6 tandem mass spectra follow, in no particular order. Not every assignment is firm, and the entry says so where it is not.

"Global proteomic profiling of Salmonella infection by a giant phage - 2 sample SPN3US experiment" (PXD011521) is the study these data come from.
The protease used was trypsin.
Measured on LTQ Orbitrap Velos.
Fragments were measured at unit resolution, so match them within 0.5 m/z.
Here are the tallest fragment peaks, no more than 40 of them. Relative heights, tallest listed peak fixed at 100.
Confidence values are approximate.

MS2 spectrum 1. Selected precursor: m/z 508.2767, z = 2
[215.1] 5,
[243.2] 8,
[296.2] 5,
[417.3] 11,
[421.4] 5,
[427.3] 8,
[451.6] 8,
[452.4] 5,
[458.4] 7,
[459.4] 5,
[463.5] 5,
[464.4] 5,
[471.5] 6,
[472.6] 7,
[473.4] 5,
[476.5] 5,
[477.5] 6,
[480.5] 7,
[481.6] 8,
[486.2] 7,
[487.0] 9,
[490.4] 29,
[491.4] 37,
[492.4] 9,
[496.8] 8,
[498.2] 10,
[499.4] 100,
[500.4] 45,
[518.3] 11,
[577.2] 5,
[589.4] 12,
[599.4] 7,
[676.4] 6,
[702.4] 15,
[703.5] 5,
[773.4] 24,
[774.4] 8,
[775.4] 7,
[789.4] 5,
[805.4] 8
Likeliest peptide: [Acetyl]-ATVLATGGAGR (80%)
Matched peaks: p-H2O++ = 499.4, y8+ = 702.4, y7+ = 589.4, y6+ = 518.3, y5+ = 417.3, b5+ = 498.2, b4+ = 427.3, b6+ = 599.4, b3-H2O+ = 296.2, y8+ M+1 = 703.5

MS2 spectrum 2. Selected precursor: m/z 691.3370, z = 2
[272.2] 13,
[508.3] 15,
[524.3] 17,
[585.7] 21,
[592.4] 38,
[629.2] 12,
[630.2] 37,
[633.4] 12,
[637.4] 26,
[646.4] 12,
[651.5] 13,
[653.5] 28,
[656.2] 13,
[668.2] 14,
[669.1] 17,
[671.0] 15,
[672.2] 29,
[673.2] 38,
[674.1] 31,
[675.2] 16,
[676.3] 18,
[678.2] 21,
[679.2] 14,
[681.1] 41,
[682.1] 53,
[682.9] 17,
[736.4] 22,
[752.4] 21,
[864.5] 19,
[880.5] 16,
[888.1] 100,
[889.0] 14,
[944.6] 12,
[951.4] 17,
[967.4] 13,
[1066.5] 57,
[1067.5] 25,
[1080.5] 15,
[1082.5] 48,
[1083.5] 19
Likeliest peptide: W[Oxidation]LDSGAVEYLGR (65%)
Matched peaks: y10+ = 1066.5, p-H2O++ = 682.1, y5+ = 637.4, y10+ M+1 = 1067.5, y6+ = 736.4, y8+ = 864.5, y9+ = 951.4, y4+ = 508.3, b6+ = 646.4

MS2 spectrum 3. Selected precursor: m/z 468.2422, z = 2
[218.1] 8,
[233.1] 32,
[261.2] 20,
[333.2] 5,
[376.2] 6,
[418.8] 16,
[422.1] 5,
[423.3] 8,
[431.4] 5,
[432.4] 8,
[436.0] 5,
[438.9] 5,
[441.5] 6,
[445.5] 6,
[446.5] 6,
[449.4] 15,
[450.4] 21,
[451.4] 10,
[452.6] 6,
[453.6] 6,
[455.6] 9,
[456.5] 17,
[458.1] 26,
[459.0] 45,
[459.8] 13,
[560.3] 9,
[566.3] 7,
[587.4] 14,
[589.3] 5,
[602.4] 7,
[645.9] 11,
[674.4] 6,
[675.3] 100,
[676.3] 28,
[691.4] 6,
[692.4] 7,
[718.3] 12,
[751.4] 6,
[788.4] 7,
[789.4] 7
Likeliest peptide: FLDQVN[Deamidated]AK (85%); FLDQ[Deamidated]VNAK (15%)
The site of the modification is ambiguous.
Matched peaks, assuming the first: y6+ = 675.3, p-H2O++ = 459.0, a2+ = 233.1, y6+ M+1 = 676.3, b2+ = 261.2, b6+ = 718.3, y5+ = 560.3, y2+ = 218.1, y4+ = 432.4, y7+ = 788.4, b7+ = 789.4, b3+ = 376.2, y3+ = 333.2

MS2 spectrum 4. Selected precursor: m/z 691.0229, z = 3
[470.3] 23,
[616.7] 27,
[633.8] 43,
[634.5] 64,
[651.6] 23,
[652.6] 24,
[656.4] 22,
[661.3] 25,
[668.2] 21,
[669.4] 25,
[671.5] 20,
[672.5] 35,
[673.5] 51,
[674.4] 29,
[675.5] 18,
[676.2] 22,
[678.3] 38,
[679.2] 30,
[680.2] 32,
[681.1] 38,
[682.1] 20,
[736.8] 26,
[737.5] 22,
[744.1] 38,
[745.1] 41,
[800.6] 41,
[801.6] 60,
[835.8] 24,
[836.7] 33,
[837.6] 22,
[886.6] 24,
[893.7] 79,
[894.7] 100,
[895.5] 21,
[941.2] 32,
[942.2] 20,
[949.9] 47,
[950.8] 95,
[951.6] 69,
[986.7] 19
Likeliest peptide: VAIDAINAAGAPH[Oxidation]C[Carbamidomethyl]FLSVTK (20%); VAIDAINAAGAP[Oxidation]HC[Carbamidomethyl]FLSVTK (20%)
The site of the modification is ambiguous.
Matched peaks, assuming the first: y17++ = 894.7, y18+++ = 634.5, y15++ = 801.6, y14++ = 745.1, y11++ = 616.7, a7+ = 669.4, y12++ = 652.6, b5+ = 470.3, y19++ = 986.7

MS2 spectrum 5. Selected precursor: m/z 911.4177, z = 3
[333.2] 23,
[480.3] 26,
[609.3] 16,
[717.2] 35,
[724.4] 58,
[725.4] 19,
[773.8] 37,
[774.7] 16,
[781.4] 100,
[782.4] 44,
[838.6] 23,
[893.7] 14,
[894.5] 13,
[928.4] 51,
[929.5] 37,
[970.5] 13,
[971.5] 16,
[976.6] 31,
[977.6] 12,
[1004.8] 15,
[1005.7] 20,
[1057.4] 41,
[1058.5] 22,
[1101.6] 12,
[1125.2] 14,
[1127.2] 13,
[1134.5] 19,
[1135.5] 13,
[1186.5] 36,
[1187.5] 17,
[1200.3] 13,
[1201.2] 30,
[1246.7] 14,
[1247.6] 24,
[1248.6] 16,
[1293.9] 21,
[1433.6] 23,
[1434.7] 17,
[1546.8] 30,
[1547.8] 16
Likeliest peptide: [Acetyl]-SQILTEEQYLDALEEFGDEFDAK (35%)
Matched peaks: y7+ = 781.4, y6+ = 724.4, y8+ = 928.4, y7+ M+1 = 782.4, y9+ = 1057.4, y8+ M+1 = 929.5, b13++ = 773.8, y10+ = 1186.5, b12++ = 717.2, b16++ = 976.6, b13+ = 1546.8, y4+ = 480.3, b10+ = 1247.6, b14++ = 838.6, b12+ = 1433.6, y3+ = 333.2, y9+ M+1 = 1058.5, b22++ = 1293.9, y6+ M+1 = 725.4, b9+ = 1134.5, b12+ M+1 = 1434.7, y10+ M+1 = 1187.5, y5+ = 609.3, b13+ M+1 = 1547.8, b8+ = 971.5, b10+ M+1 = 1248.6, b17++ = 1004.8, y19++ = 1125.2, b19++ = 1127.2, b9+ M+1 = 1135.5

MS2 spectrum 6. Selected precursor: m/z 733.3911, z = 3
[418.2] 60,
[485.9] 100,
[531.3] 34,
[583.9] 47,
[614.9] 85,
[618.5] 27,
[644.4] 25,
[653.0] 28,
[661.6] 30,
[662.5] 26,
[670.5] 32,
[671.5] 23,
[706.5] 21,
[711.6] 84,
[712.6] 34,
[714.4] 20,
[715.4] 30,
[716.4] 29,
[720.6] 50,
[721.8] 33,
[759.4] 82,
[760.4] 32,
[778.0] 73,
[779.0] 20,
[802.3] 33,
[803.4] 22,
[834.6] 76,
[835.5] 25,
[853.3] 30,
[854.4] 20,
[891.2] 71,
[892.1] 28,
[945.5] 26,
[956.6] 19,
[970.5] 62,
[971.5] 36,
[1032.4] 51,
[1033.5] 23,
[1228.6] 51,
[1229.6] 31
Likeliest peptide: [Delta:H(2)C(2)]-LFIHHQPAPVSSVDLLGEGR (80%)
Matched peaks: b8++ = 485.9, y12++ = 614.9, y7+ = 759.4, b15++ = 834.6, b14++ = 778.0, b16++ = 891.2, b8+ = 970.5, y4+ = 418.2, y12+ = 1228.6, y10+ = 1032.4, b13++ = 720.6, b10++ = 583.9, b8+ M+1 = 971.5, y5+ = 531.3, b6+ = 802.3, y7+ M+1 = 760.4, y12+ M+1 = 1229.6, b11-H2O++ = 618.5, y9+ = 945.5, y6+ = 644.4, y10+ M+1 = 1033.5, b6+ M+1 = 803.4, y18++ = 956.6